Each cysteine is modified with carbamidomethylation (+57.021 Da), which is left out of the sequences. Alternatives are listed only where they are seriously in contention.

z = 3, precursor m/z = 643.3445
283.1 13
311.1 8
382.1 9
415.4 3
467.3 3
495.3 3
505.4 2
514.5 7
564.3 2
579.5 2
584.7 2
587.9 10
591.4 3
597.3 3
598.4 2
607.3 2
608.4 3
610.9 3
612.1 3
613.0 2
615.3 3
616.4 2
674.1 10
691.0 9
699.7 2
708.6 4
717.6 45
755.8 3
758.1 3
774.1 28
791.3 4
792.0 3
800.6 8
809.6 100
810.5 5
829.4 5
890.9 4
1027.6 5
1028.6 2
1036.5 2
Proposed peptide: FYALSTAFPTPITNEKK
Estimated confidence: 99%
Modified residues: none; Formula: C91H138N20O26; Precursor error: +1.3 ppm; Share of listed intensity explained: 77%; Backbone bonds with an ion: 7 of 16; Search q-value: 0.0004; Source protein: Calreticulin (TCDM_10422, V5AMP1); Protein positions: 72-88; Observed mass: 1927.012 Da
Peak labels:
ion	m/z
a2	283.1
b2	311.1
b3	382.1
b4	495.3
y9 2+	514.5
b5-H2O	564.3
y10 2+	587.9
y12 2+	674.1
y13 2+	717.6
y14 2+	774.1
y15-H2O 2+	800.6
y15 2+	809.6
y7	829.4
y9	1027.6
y9 isotope	1028.6

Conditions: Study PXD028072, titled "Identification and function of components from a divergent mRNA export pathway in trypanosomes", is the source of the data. organism=Trypanosoma cruzi Dm28c. The sample: strain: Dm28c; genotype: wild type. Digestion of the proteins employed trypsin. The mass spectrometer used for acquisition was LTQ Orbitrap XL ETD. Low-resolution MS/MS; allow 0.5 m/z on fragment masses.